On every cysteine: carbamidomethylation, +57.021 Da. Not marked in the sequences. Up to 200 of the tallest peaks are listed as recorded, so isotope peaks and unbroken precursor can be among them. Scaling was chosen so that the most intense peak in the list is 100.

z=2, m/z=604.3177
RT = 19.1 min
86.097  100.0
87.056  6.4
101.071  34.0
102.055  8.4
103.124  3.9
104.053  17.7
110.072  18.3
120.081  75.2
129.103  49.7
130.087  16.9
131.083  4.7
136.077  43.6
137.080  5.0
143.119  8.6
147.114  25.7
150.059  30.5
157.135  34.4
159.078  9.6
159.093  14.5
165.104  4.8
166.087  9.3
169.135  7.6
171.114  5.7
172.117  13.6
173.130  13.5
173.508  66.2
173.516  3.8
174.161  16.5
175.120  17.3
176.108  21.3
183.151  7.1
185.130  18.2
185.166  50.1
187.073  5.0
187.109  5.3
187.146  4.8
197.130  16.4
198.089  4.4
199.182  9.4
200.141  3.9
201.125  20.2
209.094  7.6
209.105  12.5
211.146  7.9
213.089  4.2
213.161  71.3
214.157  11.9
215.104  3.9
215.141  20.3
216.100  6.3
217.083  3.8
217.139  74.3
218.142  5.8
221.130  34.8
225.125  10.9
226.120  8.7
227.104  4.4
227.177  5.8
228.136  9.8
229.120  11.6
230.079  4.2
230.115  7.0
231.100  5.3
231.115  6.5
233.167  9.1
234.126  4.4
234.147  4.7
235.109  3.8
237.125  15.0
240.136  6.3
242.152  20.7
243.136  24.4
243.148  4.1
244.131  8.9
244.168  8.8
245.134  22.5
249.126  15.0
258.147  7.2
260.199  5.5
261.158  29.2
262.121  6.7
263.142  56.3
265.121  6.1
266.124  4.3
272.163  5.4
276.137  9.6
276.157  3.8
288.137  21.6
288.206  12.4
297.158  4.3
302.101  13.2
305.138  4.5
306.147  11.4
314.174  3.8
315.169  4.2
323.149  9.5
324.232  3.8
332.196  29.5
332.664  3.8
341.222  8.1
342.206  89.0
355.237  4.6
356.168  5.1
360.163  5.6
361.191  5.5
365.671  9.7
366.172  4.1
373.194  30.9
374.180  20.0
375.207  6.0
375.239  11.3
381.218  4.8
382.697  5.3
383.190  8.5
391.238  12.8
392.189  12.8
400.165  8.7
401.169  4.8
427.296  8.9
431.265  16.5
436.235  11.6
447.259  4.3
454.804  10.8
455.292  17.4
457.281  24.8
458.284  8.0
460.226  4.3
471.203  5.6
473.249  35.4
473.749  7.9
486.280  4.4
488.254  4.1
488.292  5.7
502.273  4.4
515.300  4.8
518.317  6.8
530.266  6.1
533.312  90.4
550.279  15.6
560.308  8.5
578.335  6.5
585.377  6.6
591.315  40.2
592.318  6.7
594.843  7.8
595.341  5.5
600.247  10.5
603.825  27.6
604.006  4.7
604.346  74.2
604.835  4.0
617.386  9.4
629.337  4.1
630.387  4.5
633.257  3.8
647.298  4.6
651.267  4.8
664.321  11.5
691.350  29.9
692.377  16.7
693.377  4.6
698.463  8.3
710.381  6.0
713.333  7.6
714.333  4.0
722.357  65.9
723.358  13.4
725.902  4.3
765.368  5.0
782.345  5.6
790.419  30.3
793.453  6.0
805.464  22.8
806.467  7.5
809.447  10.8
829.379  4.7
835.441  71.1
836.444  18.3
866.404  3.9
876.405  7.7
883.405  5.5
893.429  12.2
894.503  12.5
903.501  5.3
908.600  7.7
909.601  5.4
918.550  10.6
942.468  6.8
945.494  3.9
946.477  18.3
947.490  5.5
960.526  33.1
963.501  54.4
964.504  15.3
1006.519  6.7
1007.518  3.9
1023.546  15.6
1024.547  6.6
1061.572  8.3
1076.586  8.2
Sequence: MLQLMSETVR
Confidence: 99%
Mods: none | Molecular formula: C50H90N14O16S2 | Error: +8.9 ppm | Bond coverage: 7 of 9 | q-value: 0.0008 | Protein match: Mitochondrial-processing peptidase subunit alpha (MAS2, P11914) | Location: 114-123
Explained peaks:
86.097: immonium L/I
101.071: immonium Q
102.055: immonium E
104.053: immonium M
175.120: y1
217.139: a2
218.142: a2 M+1
245.134: b2
355.237: internal-LQL
356.168: b3-NH3
373.194: b3
375.239: y3
458.284: a4
460.226: internal-QLMS
473.249: y8-H2O++
473.749: y8-H2O++ M+1
486.280: b4
591.315: y5
592.318: y5 M+1
722.357: y6
723.358: y6 M+1
835.441: y7
836.444: y7 M+1
945.494: y8-H2O
946.477: y8-NH3
963.501: y8
964.504: y8 M+1
1076.586: y9

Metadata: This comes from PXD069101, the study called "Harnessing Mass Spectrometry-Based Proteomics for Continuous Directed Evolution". Sample species: Saccharomyces cerevisiae. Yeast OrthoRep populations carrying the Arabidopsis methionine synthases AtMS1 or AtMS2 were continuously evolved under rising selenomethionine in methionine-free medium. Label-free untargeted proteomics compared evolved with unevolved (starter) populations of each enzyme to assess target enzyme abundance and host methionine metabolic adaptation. Sample details: method: nano C18 LC, Orbitrap Fusion DDA, label-free. Digested with trypsin. Fragment ions were generated by HCD.